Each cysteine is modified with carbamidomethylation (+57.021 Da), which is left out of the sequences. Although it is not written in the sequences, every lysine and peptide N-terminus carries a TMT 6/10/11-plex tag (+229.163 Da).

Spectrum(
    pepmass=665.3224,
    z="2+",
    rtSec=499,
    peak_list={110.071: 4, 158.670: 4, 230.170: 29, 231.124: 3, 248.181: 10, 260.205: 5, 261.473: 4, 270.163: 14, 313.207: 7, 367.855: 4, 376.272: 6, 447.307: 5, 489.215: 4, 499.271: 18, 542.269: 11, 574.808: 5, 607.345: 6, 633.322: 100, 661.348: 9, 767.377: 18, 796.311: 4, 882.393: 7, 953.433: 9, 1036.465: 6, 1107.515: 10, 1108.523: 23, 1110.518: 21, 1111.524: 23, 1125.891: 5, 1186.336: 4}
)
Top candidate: M(ox)ADCCAK (0.90)
PTMs: oxidation on M1 | Chemical formula: C47[13C]8H94N12[15N]2O17S3 | Monoisotopic mass: 1328.6293 Da | Error: +0.7 ppm | Backbone bonds with an ion: 6 of 6 | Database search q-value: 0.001 | Protein match: Albumin (ALB, P02768) | Residues: 111-117 | Species: Homo sapiens | Precursor neutral mass: 1328.630 Da | Termini: one end was not made by the enzyme
Assignments: 230.170 (tag ion); 376.272 (y1); 447.307 (y2); 499.271 (b3-CH4SO); 607.345 (y3); 633.322 (precursor-CH4SO(2+)); 767.377 (y4); 882.393 (y5); 953.433 (y6)

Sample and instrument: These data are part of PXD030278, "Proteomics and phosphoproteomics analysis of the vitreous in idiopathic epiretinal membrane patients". The sample is from Homo sapiens. Proteolysis was carried out with trypsin. Data were collected with HCD fragmentation on Orbitrap Exploris 480.